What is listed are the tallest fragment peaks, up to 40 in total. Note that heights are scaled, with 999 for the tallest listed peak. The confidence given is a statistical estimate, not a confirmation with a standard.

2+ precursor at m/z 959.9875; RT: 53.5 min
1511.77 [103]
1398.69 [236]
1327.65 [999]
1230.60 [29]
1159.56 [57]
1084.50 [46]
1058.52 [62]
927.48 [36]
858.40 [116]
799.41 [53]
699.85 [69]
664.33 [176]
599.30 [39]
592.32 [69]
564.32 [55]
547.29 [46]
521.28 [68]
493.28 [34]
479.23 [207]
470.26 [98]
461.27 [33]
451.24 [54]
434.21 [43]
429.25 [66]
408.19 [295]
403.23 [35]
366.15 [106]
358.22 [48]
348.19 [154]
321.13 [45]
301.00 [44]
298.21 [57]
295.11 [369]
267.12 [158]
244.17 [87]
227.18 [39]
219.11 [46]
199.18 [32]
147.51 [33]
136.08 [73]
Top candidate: YMILAPATMQK(+72.02)EPEPK
Confidence in the match: 0.90
Elemental formula: C86H139N19O26S2
Precursor mass error: +1.3 ppm
Intensity explained: 77%
Cleavages seen: 12 of 15
Source protein: Myosin heavy chain, muscle isoform X9 (LOC113201709, A0A9C6XQG6)
Measured neutral mass: 1917.960 Da
Residues whose order the peaks leave open: Y1-M2, P13-E14, P15-K16
Peak identities: 244.17 y2 +PK; 470.26 y4 +PE; 599.30 y5 +E; 799.41 y6 +K(+72.02); 927.48 y7 +Q; 1058.52 y8 +M; 1159.56 y9 +T; 1230.60 y10 +A; 1327.65 y11 +P; 664.33 y11^2; 1398.69 y12 +A; 699.85 y12^2; 1511.77 y13 +L; 295.11 b2 +YM; 408.19 b3 +I; 521.28 b4 +L; 592.32 b5 +A; 267.12 a2; 493.28 a4; 564.32 a5; 199.18 internal-IL-CO; 227.18 internal-IL; 298.21 internal-ILA; 358.22 internal-MIL; 429.25 internal-MILA; 136.08 imm Y

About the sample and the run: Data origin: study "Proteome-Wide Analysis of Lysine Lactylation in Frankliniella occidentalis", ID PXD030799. Source organism: Frankliniella sp. BIOUG14947-G11. The sample: material: whole insect; extract: anti-lactyllysine immunoaffinity enrichment. Digestion protease: trypsin. Fragmentation: HCD; instrument: Q Exactive HF.